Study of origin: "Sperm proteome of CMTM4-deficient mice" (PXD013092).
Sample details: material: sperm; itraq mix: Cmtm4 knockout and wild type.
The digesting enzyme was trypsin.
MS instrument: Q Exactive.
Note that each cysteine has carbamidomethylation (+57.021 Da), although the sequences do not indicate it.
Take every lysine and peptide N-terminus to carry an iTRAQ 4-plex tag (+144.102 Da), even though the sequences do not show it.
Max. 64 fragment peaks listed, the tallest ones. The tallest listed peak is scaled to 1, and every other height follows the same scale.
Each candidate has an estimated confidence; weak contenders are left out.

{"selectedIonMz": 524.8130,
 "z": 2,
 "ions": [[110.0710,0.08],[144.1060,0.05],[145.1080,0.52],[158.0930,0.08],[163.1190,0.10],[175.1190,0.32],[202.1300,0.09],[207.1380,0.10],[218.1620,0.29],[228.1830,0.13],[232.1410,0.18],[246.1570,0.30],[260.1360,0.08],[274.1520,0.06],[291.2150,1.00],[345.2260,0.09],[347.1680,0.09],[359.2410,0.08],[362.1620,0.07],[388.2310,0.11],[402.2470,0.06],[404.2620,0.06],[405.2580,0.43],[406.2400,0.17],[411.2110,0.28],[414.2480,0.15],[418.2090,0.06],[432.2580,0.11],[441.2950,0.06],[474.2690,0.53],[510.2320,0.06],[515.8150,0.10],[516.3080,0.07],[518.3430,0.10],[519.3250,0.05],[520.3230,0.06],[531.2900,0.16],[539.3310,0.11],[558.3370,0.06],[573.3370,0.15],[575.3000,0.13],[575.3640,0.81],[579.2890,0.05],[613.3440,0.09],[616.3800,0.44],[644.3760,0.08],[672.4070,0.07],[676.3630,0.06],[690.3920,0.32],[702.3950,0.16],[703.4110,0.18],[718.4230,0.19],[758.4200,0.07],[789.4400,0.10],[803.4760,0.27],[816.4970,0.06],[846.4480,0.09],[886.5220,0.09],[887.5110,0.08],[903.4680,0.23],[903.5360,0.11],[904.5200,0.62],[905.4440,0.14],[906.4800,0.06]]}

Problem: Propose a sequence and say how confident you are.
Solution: TLDGLNK [99%]

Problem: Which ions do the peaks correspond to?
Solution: tag ion = 145.1080 | a1 = 218.1620 | b1 = 246.1570 | y1 = 291.2150 | b2 = 359.2410 | y2-NH3 = 388.2310 | y2 = 405.2580 | b3 = 474.2690 | p-H2O^2 = 515.8150 | p-NH3^2 = 516.3080 | y3 = 518.3430 | b4 = 531.2900 | y4-NH3 = 558.3370 | y4 = 575.3640 | a5 = 616.3800 | b5 = 644.3760 | y5 = 690.3920 | b6 = 758.4200 | y6 = 803.4760